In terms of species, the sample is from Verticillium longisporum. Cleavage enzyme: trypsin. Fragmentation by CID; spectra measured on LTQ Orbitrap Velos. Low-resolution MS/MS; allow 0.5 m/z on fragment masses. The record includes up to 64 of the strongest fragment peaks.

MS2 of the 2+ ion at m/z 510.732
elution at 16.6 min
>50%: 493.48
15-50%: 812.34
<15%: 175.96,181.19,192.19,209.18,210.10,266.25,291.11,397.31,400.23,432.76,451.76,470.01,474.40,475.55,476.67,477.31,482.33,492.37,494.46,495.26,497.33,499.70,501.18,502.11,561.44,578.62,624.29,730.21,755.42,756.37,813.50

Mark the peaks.
mz,ion
291.11,y3
477.31,y5
812.34,y8
475.55,y9^2
209.18,b2
730.21,b7
192.19,b2-NH3
813.50,y8 13C

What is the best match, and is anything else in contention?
{"AHGMFADGSK": "very high, 99%"}